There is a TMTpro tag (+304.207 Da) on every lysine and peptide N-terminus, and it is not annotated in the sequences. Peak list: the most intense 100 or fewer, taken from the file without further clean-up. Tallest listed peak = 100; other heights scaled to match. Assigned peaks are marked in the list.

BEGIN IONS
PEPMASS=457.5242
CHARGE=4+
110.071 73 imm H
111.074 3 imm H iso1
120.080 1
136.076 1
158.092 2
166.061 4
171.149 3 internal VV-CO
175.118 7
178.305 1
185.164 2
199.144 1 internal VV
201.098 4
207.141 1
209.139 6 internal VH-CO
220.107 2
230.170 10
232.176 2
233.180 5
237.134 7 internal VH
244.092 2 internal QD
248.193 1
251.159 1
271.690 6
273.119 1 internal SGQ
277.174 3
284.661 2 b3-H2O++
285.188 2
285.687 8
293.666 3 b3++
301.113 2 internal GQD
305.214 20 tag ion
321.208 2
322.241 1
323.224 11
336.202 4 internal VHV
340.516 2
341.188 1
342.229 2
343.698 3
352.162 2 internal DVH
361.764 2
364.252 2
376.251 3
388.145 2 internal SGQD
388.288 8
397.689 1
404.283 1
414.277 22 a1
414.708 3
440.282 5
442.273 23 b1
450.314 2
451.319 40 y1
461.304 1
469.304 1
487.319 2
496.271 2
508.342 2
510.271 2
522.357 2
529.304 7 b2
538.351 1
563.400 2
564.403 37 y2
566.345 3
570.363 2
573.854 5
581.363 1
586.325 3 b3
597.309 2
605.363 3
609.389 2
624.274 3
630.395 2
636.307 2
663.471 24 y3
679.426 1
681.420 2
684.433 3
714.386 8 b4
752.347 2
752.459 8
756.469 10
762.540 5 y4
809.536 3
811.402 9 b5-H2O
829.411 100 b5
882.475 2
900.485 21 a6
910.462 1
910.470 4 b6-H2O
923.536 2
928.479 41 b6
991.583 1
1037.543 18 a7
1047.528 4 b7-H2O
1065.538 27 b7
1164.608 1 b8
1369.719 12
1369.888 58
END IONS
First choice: HSGQDVHVVLK, 0.99
Mods: only the fixed ones; Calculated monoisotopic mass: 1826.0660 Da; Precursor error: +0.9 ppm; Intensity explained: 67%; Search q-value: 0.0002; Order not fixed by the main ion series: none

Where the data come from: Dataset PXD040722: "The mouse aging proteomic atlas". The sample material stems from Mus musculus. The sample: strain: C57BL/6J; genotype: wild type; mixed in run: ages 6, 15, 24 and 30 months. The protease used was trypsin. These spectra were measured on Orbitrap Fusion Lumos.